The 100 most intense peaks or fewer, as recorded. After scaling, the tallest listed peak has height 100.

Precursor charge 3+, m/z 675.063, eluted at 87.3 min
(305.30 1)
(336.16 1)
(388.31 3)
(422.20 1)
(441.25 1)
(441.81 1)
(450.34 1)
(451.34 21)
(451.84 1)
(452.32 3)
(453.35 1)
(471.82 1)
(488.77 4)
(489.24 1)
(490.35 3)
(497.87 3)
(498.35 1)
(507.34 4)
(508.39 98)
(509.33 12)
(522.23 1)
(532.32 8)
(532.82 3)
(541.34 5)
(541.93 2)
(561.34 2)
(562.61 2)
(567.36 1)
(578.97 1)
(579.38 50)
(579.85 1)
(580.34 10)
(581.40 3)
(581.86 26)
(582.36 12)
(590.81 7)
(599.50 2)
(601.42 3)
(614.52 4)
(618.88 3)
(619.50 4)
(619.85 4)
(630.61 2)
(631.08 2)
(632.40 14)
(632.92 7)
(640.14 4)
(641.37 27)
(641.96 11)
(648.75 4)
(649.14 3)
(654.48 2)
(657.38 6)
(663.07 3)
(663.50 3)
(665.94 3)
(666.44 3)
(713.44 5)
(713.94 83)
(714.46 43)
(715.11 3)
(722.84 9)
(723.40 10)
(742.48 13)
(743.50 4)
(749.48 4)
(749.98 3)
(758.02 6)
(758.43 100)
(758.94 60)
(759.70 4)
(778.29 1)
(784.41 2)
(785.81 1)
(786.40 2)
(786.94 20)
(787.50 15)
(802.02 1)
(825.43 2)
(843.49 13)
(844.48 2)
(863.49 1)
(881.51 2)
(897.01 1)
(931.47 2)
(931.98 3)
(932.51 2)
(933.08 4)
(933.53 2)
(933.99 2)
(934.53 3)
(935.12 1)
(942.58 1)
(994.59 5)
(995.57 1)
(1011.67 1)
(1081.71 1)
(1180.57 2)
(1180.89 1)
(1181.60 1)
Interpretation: [+304.2071]-SFALGTLSVTYAGK[+304.2071], probability 99%
Mods: a TMTpro tag on the N-terminus and a TMTpro tag on K14
Chemical formula: C81[13C]14H153N17[15N]4O26
Calculated monoisotopic mass: 2022.1647 Da
Protein: Peptidase M20 domain-containing protein 2 (KY5_3422c, A0A291Q9G8)
Interpreted peaks:
y1 451.34
y2-H2O 490.35
b7++ 497.87
y2 508.39
y2 isotope 509.33
b8-H2O++ 532.32
b8++ 541.34
y3-H2O 561.34
y3 579.38
b9-H2O++ 581.86
a3 582.36
b9++ 590.81
b10-H2O++ 632.40
b10++ 641.37
b11-H2O++ 713.94
b11++ 722.84
b4 723.40
y4 742.48
y4 isotope 743.50
b12-H2O++ 749.48
b12++ 758.43
b13++ 786.94
y5 843.49
y5 isotope 844.48
b7 994.59
b7 isotope 995.57

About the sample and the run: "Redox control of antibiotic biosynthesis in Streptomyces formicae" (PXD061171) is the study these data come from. Material from Streptomyces formicae was analysed. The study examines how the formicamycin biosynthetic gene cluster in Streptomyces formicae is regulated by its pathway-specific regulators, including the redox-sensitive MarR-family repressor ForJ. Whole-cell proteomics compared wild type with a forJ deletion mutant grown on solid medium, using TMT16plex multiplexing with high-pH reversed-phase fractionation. Experimental condition: material: whole-cell biomass; medium: SFM agar; time: 5 days growth. The proteins underwent trypsin digestion. Spectra from Orbitrap Eclipse, fragmentation method CID. The fragment scans are low resolution (about ±0.5 m/z).